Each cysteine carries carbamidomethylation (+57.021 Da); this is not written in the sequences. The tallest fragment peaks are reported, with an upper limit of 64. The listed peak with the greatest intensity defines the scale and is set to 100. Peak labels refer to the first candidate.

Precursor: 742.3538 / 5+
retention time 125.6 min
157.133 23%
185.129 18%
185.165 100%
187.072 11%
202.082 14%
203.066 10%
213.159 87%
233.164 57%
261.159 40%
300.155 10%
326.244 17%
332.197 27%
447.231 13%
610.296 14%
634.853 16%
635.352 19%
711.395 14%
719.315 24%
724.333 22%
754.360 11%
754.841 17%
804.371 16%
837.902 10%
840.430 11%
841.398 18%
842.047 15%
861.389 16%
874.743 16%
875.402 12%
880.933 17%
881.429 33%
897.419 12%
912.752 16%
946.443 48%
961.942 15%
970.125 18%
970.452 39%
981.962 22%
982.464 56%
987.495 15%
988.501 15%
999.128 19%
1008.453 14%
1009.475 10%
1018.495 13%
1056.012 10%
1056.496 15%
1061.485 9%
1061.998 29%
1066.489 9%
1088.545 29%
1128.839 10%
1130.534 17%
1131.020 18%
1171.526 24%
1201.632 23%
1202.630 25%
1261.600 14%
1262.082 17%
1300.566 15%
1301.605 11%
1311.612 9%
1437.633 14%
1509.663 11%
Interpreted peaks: y4 at 447.231 | y5 +Y at 610.296 | y6 +N at 724.333 | y7 +H at 861.389 | y8 +F at 1008.453 | y9 +Y at 1171.526 | y10 +E at 1300.566 | y11 +H at 1437.633 | y11++ at 719.315 | y12++ +A at 754.841 | y13++ +V at 804.371 | y15++ +SV at 897.419 | y16++ +E at 961.942 | y17++ +I at 1018.495 | y18++ +S at 1061.998 | y19++ +H at 1130.534 | y21++ +DF at 1261.600 | y21+++ at 841.398 | y23+++ +DV at 912.752 | y24+++ +T at 946.443 | y25+++ +A at 970.125 | y26+++ +S at 999.128 | b2 +LV at 213.159 | b3 +L at 326.244 | b13 at 1301.605 | y17-H2O++ at 1009.475 | a2 at 185.165 | int(LA-CO) at 157.133 | int(LA) at 185.129 | int(AD) at 187.072 | int(SN) at 202.082 | int(DS) at 203.066 | int(LAD) at 300.155 | y25+++ M+1 at 970.452
Sequences that fit:
1. LVLADSNSATDVDFHSIESVVAHEYFHNYTGNR (99%)
Mods: none
Molecular formula: C163H239N45O55
Monoisotopic mass: 3706.7288 Da
Explained intensity: 56%
Cleavages seen: 23 of 32
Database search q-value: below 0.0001
Species: Bdellovibrio bacteriovorus
Neutral mass: 3706.733 Da
Stretches of unproven order: L1-V2, A4-N7, D11-V12, S19-V20, T30-R33

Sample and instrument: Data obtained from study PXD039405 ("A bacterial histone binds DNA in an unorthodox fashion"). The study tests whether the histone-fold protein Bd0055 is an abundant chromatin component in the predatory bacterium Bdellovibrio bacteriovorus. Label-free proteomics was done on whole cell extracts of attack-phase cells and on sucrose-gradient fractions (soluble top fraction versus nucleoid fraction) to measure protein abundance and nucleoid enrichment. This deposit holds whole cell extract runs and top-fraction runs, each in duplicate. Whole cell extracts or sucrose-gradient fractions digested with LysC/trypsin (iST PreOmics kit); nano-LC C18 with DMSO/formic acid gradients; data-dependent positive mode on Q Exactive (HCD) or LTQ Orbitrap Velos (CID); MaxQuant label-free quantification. Sample conditions: organism: Bdellovibrio bacteriovorus; material: cells; extract: whole cell extract; method: Q Exactive, HCD, 120 min gradient. Enzyme used for proteolysis: trypsin. Precursors were fragmented using HCD.